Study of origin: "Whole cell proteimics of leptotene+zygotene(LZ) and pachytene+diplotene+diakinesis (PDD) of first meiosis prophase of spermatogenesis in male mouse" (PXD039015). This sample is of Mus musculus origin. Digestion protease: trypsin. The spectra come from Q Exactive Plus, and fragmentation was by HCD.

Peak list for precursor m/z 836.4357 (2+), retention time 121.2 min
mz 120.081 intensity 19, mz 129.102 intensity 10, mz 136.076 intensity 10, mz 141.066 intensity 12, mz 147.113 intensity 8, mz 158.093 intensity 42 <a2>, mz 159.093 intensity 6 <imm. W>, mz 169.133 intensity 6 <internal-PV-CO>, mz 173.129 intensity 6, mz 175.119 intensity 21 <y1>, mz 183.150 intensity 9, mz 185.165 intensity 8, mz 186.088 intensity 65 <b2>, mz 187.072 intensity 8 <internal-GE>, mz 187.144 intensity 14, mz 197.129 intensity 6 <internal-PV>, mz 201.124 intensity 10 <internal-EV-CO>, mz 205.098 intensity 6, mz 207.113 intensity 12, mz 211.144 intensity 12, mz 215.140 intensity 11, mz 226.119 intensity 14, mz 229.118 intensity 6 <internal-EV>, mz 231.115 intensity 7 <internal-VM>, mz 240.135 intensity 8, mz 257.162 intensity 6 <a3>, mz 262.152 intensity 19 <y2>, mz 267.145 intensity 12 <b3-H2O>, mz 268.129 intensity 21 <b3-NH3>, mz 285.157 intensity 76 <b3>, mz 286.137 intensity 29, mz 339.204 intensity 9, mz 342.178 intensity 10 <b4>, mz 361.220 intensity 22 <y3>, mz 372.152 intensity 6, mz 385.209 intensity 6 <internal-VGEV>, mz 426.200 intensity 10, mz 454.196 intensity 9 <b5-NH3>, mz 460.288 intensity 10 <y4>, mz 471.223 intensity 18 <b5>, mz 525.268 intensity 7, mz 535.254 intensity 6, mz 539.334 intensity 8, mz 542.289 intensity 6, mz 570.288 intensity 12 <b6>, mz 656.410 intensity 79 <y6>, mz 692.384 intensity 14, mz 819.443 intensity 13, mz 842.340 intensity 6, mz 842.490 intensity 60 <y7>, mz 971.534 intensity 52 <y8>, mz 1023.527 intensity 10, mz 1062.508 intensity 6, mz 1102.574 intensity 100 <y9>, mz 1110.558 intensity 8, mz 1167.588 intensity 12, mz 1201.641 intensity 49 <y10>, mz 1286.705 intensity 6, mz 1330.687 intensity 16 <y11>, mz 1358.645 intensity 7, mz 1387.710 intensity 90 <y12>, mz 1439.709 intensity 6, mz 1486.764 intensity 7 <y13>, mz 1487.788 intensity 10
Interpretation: NAVGEVMEWPVVVSR
Match confidence: almost certain
Chemical formula: C74H118N20O22S
Share of listed intensity explained: 71%
Protein: Serine/threonine-protein kinase ATR (Atr, Q9JKK8)
Protein positions: 166-180
Species: Mus musculus